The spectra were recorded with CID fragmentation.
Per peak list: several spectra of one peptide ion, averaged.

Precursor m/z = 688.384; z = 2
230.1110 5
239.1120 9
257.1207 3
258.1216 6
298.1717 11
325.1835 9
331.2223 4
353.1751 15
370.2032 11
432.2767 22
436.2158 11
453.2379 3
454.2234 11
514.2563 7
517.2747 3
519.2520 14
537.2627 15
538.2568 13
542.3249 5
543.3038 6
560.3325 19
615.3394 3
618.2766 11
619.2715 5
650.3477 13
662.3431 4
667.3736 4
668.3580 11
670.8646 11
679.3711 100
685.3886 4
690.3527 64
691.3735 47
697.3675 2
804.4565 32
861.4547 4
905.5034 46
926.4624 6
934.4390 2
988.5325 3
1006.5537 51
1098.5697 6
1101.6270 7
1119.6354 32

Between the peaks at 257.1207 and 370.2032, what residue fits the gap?
The gap is 113.0825, which matches leucine or isoleucine (L/I), residue mass 113.0841.

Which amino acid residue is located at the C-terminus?
Lysine, K.

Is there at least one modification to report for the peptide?
None to report.

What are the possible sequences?
#1 QQLTTLMQTALK (0.99)

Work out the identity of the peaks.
[(230.1110, "int(QT)"), (239.1120, "b2-H2O"), (257.1207, "b2"), (353.1751, "b3-NH3"), (370.2032, "b3"), (432.2767, "y4"), (453.2379, "b4-H2O"), (454.2234, "b4-NH3"), (542.3249, "y5-H2O"), (543.3038, "y5-NH3"), (560.3325, "y5"), (615.3394, "y11-H2O++"), (667.3736, "b6-H2O"), (668.3580, "b6-NH3"), (679.3711, "p-H2O++"), (685.3886, "b6"), (691.3735, "y6"), (804.4565, "y7"), (905.5034, "y8"), (926.4624, "b8-H2O"), (988.5325, "y9-H2O"), (1006.5537, "y9"), (1098.5697, "b10-H2O"), (1101.6270, "y10-H2O"), (1119.6354, "y10")]

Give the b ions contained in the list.
b2, b3 and b6.

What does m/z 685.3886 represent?
You are looking at b6 at m/z 685.3886, which corresponds to the first 6 residues (QQLTTL), charge 1+.

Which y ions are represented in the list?
y4, y5, y6, y7, y8, y9 and y10.